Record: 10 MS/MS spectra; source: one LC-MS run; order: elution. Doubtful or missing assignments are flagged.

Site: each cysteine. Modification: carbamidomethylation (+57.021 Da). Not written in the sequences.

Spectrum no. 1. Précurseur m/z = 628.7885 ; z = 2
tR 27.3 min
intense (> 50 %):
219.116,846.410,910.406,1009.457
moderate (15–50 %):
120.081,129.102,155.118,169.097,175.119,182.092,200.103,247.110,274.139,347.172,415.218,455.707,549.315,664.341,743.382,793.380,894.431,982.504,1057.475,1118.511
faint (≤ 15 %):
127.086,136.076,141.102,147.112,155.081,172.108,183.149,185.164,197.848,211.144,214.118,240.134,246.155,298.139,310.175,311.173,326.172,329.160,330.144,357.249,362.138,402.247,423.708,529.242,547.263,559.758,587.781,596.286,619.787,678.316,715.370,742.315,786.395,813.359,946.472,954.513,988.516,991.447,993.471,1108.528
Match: M(ox)VDTEDFGVAR at M+1 [99%]
Calculated mass: 1254.5551 Da
Matched intensity: 41%
Bond coverage: 9 of 10
What each peak is: 120.081 -> F immonium; 175.119 -> y_1; 219.116 -> a_2; 246.155 -> y_2; 247.110 -> b_2; 298.139 -> b_3-CH4SO; 362.138 -> b_3; 402.247 -> y_4; 549.315 -> y_5; 596.286 -> parent-CH4SO²⁺; 664.341 -> y_6; 793.380 -> y_7; 894.431 -> y_8; 991.447 -> y_9-H2O; 1009.457 -> y_9; 1108.528 -> y_10

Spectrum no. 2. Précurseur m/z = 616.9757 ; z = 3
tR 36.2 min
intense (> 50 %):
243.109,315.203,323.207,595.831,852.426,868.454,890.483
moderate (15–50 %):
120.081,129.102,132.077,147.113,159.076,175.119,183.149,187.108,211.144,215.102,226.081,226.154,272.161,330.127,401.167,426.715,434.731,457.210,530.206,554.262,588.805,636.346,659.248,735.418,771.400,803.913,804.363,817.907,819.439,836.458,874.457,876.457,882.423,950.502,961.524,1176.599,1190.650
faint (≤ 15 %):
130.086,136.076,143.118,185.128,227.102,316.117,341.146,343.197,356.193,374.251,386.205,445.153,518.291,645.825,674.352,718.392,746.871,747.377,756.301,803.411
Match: AE(me)DAEEPPKPPPFDPAK [85%]
Calculated mass: 1847.8941 Da
Matched intensity: 46%
Bond coverage: 11 of 16
What each peak is: 120.081 -> F immonium; 129.102 -> y_1-H2O; 130.086 -> y_1-NH3; 147.113 -> y_1; 187.108 -> a_2; 215.102 -> b_2; 315.203 -> y_3; 323.207 -> int(PPK); 330.127 -> b_3; 386.205 -> y_7²⁺; 401.167 -> b_4; 434.731 -> y_8²⁺; 445.153 -> int(DAEE); 457.210 -> int(PPFD); 530.206 -> b_5; 554.262 -> int(PPPFD); 595.831 -> y_11²⁺; 659.248 -> b_6; 674.352 -> y_6; 756.301 -> b_7; 771.400 -> y_7; 817.907 -> y_15²⁺; 868.454 -> y_8; 1190.650 -> y_11

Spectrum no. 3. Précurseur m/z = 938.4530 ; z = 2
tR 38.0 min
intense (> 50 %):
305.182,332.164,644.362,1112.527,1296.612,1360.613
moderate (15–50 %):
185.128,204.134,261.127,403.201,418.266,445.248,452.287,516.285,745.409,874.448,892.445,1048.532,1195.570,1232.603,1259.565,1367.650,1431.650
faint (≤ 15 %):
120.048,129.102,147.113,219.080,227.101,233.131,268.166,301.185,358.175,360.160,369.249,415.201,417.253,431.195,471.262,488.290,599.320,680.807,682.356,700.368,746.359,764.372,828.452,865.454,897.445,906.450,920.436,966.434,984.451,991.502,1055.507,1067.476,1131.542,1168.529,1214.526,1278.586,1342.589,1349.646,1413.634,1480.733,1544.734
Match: IAM(ox)LATM(diox)GYMTPEITGK [45%] / IAM(ox)LATMGYM(diox)TPEITGK [45%]
What each peak is, taking the likeliest candidate: 129.102 -> y_1-H2O; 147.113 -> y_1; 185.128 -> b_2; 204.134 -> y_2; 219.080 -> int(AM(ox)); 227.101 -> int(PE); 233.131 -> int(M(ox)L-CO); 261.127 -> int(M(ox)L); 268.166 -> b_3-CH4SO; 305.182 -> y_3; 332.164 -> b_3; 403.201 -> int(AM(ox)LA); 417.253 -> a_4; 418.266 -> y_4; 445.248 -> b_4; 452.287 -> b_5-CH4SO; 488.290 -> a_5; 516.285 -> b_5; 599.320 -> b_6-H2O; 644.362 -> y_6; 680.807 -> y_12²⁺; 745.409 -> y_7; 906.450 -> parent-CH4SO²⁺; 1214.526 -> b_11-H2O; 1259.565 -> y_11; 1360.613 -> y_12; 1413.634 -> y_13-H2O; 1431.650 -> y_13; 1544.734 -> y_14

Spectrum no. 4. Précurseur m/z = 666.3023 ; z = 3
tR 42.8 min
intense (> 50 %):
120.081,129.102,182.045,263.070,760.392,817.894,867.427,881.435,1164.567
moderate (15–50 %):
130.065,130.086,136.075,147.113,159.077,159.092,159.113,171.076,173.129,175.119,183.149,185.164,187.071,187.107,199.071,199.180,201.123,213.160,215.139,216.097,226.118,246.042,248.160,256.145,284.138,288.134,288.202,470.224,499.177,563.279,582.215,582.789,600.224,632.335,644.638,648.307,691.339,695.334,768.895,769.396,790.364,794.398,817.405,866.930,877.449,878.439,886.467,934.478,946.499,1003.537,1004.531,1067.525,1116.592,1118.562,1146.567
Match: EGDNTTSQPWSVQW(kyn)ETK [40%] / EGDNTTSQPW(kyn)SVQWETK [20%]
What each peak is, taking the likeliest candidate: 129.102 -> y_1-H2O; 130.086 -> y_1-NH3; 147.113 -> y_1; 159.077 -> a_2; 159.092 -> W immonium; 187.071 -> b_2; 248.160 -> y_2; 499.177 -> b_5-H2O; 582.789 -> y_9²⁺; 600.224 -> b_6-H2O; 695.334 -> y_5; 794.398 -> y_6; 881.435 -> y_7; 1146.567 -> y_9-H2O; 1164.567 -> y_9

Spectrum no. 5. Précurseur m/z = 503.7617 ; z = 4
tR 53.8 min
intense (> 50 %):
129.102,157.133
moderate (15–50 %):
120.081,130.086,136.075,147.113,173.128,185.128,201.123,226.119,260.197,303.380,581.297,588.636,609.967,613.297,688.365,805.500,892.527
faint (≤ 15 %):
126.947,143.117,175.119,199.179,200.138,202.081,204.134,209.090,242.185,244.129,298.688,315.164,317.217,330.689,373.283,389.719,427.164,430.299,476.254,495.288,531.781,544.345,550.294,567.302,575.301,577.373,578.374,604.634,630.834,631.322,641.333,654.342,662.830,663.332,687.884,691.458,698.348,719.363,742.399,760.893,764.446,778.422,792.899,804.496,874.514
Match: AIDKM(ox)IVM(diox)GSKMDGNLLK [80%] / AIDKM(ox)IVMGSKM(diox)DGNLLK [10%]
What each peak is, taking the likeliest candidate: 129.102 -> y_1-H2O; 130.086 -> y_1-NH3; 147.113 -> y_1; 157.133 -> a_2; 185.128 -> b_2; 242.185 -> y_2-H2O; 260.197 -> y_2; 373.283 -> y_3; 531.781 -> y_10²⁺; 544.345 -> y_5; 609.967 -> y_16³⁺; 613.297 -> y_11²⁺; 662.830 -> y_12²⁺; 688.365 -> b_6; 719.363 -> y_13²⁺; 760.893 -> y_14-CH4SO²⁺; 792.899 -> y_14²⁺

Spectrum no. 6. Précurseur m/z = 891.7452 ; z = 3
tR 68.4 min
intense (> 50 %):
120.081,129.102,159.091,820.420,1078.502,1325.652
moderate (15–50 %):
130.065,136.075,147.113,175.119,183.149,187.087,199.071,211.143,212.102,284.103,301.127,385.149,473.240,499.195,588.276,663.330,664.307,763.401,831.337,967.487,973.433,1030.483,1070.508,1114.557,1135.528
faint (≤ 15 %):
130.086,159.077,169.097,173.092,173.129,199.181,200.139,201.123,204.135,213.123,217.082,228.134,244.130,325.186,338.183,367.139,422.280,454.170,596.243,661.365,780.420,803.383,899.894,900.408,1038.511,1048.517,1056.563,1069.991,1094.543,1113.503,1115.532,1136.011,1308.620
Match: ESWNPLFDDENPNFFGPEDFKK at M+1 [90%]
Calculated mass: 2671.1867 Da
Matched intensity: 66%
Bond coverage: 12 of 21
What each peak is: 120.081 -> F immonium; 129.102 -> y_1-H2O; 130.086 -> y_1-NH3; 147.113 -> y_1; 159.091 -> W immonium; 183.149 -> int(PL-CO); 199.071 -> b_2-H2O; 211.143 -> int(PL); 212.102 -> int(NP); 217.082 -> b_2; 301.127 -> int(WN); 325.186 -> int(NPL); 385.149 -> b_3-H2O; 422.280 -> y_3; 473.240 -> int(PLFD); 499.195 -> b_4-H2O; 596.243 -> b_5-H2O; 663.330 -> y_11²⁺; 763.401 -> y_6; 820.420 -> y_7; 899.894 -> y_15²⁺; 967.487 -> y_8; 973.433 -> y_16²⁺; 1069.991 -> y_18-NH3²⁺; 1078.502 -> y_18²⁺; 1114.557 -> y_9; 1135.528 -> y_19²⁺; 1308.620 -> y_11-NH3; 1325.652 -> y_11

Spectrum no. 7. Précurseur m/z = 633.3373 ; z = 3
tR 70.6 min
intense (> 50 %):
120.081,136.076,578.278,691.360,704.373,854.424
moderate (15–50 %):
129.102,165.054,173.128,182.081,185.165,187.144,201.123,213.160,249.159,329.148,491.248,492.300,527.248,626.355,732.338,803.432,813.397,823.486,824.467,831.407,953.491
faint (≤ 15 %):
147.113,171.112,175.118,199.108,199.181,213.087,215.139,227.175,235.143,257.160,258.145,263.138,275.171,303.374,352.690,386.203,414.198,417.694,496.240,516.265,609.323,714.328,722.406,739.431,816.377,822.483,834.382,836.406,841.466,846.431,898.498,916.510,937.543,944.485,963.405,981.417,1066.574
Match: VTSDLTDVIVYLSSEQK at M+1 [90%]
Calculated mass: 1895.9728 Da
Matched intensity: 55%
Bond coverage: 11 of 16
What each peak is: 129.102 -> y_1-H2O; 136.076 -> Y immonium; 147.113 -> y_1; 173.128 -> a_2; 185.165 -> int(VI-CO); 187.144 -> int(LT-CO); 201.123 -> b_2; 213.160 -> int(VI); 215.139 -> int(LT); 235.143 -> int(VY-CO); 257.160 -> y_2-H2O; 258.145 -> y_2-NH3; 263.138 -> int(VY); 275.171 -> y_2; 386.203 -> y_3-H2O; 491.248 -> y_4; 516.265 -> b_5; 578.278 -> y_5; 691.360 -> y_6; 714.328 -> b_7-H2O; 732.338 -> b_7; 813.397 -> b_8-H2O; 831.407 -> b_8; 836.406 -> y_7-H2O; 854.424 -> y_7; 944.485 -> b_9; 953.491 -> y_8; 1066.574 -> y_9

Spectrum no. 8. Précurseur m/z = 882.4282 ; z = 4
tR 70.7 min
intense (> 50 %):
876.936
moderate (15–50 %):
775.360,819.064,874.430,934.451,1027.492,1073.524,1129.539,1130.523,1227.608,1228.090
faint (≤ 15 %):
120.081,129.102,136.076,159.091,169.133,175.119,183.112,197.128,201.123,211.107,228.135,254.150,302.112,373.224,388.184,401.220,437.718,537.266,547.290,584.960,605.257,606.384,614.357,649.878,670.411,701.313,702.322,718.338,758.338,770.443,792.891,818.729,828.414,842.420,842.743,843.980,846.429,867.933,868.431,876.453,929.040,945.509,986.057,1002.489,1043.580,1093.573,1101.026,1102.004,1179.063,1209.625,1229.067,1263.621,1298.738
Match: AFE(me)NELGVQAPVGFWDPAGFTADGSVEDFKRR [45%] / AFENE(me)LGVQAPVGFWDPAGFTADGSVEDFKRR [45%]
What each peak is, taking the likeliest candidate: 120.081 -> F immonium; 159.091 -> W immonium; 169.133 -> int(PV-CO); 175.119 -> y_1; 197.128 -> int(PV); 228.135 -> int(VQ); 254.150 -> int(PVG); 302.112 -> int(WD); 401.220 -> int(PVGF); 547.290 -> y_9²⁺; 584.960 -> y_16³⁺; 605.257 -> b_5; 606.384 -> y_4; 701.313 -> b_6-NH3; 702.322 -> int(PVGFWD); 718.338 -> b_6; 758.338 -> b_7-NH3; 775.360 -> b_7; 792.891 -> y_14²⁺; 818.729 -> y_22³⁺; 819.064 -> y_22³⁺ iso1; 828.414 -> y_15²⁺; 842.420 -> y_23³⁺; 867.933 -> y_16-H2O²⁺; 868.431 -> y_16-NH3²⁺; 874.430 -> b_8; 876.936 -> y_16²⁺; 934.451 -> y_17²⁺; 1002.489 -> b_9; 1027.492 -> y_18²⁺; 1073.524 -> b_10; 1093.573 -> y_9; 1101.026 -> y_19²⁺; 1129.539 -> y_20²⁺; 1179.063 -> y_21²⁺; 1227.608 -> y_22²⁺

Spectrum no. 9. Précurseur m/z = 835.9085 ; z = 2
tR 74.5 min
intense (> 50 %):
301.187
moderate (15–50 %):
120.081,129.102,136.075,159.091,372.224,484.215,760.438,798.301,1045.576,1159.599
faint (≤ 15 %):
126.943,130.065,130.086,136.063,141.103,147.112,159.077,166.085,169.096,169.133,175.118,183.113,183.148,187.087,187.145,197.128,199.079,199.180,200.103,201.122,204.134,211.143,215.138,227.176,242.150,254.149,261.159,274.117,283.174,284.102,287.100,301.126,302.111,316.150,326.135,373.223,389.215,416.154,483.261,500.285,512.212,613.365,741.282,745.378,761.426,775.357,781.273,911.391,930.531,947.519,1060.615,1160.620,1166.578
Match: EVDWN(-nh3)NGIFLQAPGK [35%] / EVDWNN(-nh3)GIFLQAPGK [35%]
What each peak is, taking the likeliest candidate: 120.081 -> F immonium; 129.102 -> y_1-H2O; 130.086 -> y_1-NH3; 141.103 -> int(AP-CO); 147.112 -> y_1; 159.091 -> W immonium; 169.096 -> int(AP); 200.103 -> int(QA); 201.122 -> a_2; 204.134 -> y_2; 242.150 -> int(LQ); 261.159 -> int(IF); 274.117 -> int(DW-CO); 283.174 -> y_3-H2O; 284.102 -> int(WN(-nh3)); 301.187 -> y_3; 302.111 -> int(DW); 316.150 -> a_3; 326.135 -> b_3-H2O; 372.224 -> y_4; 389.215 -> int(FLQ); 483.261 -> y_5-NH3; 500.285 -> y_5; 512.212 -> b_4-H2O; 613.365 -> y_6; 741.282 -> b_6; 760.438 -> y_7; 781.273 -> b_7-NH3; 798.301 -> b_7; 911.391 -> b_8; 930.531 -> y_9

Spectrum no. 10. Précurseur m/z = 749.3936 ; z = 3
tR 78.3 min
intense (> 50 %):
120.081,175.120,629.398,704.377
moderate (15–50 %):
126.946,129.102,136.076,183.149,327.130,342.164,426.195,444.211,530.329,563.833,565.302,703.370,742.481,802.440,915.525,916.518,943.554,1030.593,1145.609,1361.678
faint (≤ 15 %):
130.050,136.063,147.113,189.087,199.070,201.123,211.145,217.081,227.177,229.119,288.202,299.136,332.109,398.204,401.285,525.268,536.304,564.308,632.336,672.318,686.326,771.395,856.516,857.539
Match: ESGAVVDLLSEDSSNIVELIR at M+1 [99%]
Calculated mass: 2244.1485 Da
Matched intensity: 46%
Bond coverage: 14 of 20
What each peak is: 175.120 -> y_1; 189.087 -> a_2; 199.070 -> b_2-H2O; 201.123 -> int(LS); 217.081 -> b_2; 229.119 -> int(DL); 288.202 -> y_2; 327.130 -> b_4-H2O; 332.109 -> int(SED); 401.285 -> y_3; 426.195 -> b_5-H2O; 444.211 -> b_5; 525.268 -> b_6-H2O; 530.329 -> y_4; 564.308 -> y_10-H2O²⁺; 629.398 -> y_5; 742.481 -> y_6; 771.395 -> b_8; 856.516 -> y_7; 943.554 -> y_8; 1030.593 -> y_9; 1145.609 -> y_10; 1361.678 -> y_12

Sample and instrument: The protease here was trypsin. The spectra were recorded with HCD fragmentation.